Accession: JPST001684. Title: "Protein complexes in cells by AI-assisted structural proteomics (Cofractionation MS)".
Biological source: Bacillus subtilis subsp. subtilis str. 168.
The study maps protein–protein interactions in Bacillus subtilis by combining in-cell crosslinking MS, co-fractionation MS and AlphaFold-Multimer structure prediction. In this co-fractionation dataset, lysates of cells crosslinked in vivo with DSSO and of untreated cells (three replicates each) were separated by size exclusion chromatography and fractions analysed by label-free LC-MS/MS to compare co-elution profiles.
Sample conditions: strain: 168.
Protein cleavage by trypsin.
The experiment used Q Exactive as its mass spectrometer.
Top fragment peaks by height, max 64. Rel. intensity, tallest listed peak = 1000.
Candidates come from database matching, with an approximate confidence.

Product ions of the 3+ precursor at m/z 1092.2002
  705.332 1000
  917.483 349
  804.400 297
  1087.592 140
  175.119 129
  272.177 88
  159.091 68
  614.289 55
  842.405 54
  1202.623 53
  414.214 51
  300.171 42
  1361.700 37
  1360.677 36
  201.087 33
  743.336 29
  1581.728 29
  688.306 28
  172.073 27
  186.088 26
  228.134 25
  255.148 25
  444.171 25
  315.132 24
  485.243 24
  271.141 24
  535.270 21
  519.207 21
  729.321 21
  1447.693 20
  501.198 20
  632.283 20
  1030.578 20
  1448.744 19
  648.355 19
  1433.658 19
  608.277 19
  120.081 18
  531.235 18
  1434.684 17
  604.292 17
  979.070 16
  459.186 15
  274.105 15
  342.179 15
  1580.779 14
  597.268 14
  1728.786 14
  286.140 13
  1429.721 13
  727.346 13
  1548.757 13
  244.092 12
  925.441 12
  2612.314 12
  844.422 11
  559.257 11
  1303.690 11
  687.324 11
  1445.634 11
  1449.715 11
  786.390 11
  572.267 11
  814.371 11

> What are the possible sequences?
WINAEEVTENNIAELTSGTDGIIVPGGFGDR [confident]

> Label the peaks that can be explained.
175.119 -> y1, 608.277 -> y6, 705.332 -> y7, 804.400 -> y8, 917.483 -> y9, 1030.578 -> y10, 1087.592 -> y11, 1202.623 -> y12, 1360.677 -> y14, 1548.757 -> y16, 300.171 -> b2, 414.214 -> b3, 485.243 -> b4, 614.289 -> b5, 743.336 -> b6, 842.405 -> b7, 687.324 -> y7-H2O, 688.306 -> y7-NH3, 786.390 -> y8-H2O, 1429.721 -> y15-H2O, 597.268 -> b5-NH3, 925.441 -> b8-H2O, 272.177 -> a2, 186.088 -> NA internal, 201.087 -> AE internal, 228.134 -> IN internal, 244.092 -> EN internal, 274.105 -> GTD internal, 286.140 -> DGI internal, 315.132 -> NAE internal, 342.179 -> NNI internal, 444.171 -> NAEE internal, 459.186 -> TENN internal, 120.081 -> immonium F, 159.091 -> immonium W

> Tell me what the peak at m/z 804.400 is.
That peak, m/z 804.400, is y8: the last 8 residues (VPGGFGDR), charge 1+.

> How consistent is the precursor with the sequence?
The computed m/z is 1092.2003; the error is therefore -0.1 ppm.